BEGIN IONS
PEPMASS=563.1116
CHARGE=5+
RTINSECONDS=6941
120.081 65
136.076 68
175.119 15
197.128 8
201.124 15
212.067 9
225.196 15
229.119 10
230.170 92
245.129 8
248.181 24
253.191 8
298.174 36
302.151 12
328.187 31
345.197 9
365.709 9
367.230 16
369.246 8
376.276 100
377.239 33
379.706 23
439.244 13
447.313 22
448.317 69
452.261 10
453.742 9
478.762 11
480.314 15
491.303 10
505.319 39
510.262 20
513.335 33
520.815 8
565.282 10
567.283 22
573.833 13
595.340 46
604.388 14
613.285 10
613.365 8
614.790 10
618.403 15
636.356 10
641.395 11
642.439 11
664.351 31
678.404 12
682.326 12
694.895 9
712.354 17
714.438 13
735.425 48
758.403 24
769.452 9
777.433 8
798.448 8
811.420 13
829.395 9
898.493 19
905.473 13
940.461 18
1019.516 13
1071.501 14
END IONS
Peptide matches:
  [TMT6plex]-HIDYFNNQIIVDLVEQQHK[TMT6plex] 0.99
Mods: a TMT 6/10/11-plex tag on the N-terminus and a TMT 6/10/11-plex tag on K19; Elemental formula: C122[13C]8H201N31[15N]2O36; Matched intensity: 51%; Backbone bonds with an ion: 12 of 18; Protein: Unconventional myosin-Id (Myo1d, Q5SYD0); Residues: 432-450; Organism: Mus musculus; Order not shown by the fragments: Q8-V14
Identified fragments:
376.276	y1
513.335	y2
641.395	y3
769.452	y4
898.493	y5
636.356	y14+++
367.230	b1
480.314	b2
595.340	b3
298.174	b3++
758.403	b4
379.706	b4++
905.473	b5
1019.516	b6
510.262	b6++
567.283	b7++
201.124	ID-CO internal
229.119	ID internal
328.187	IVD internal
120.081	imm(F)
136.076	imm(Y)
230.170	whole tag

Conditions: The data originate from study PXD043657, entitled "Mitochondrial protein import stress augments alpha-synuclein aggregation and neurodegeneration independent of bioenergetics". Derived from Mus musculus. Experimental condition: material: spinal cord, Triton X-100 insoluble fraction; extract: 0.5% Triton X-100 insoluble fraction. Peptides were produced with trypsin as the protease. Spectra were acquired on Orbitrap Fusion Lumos.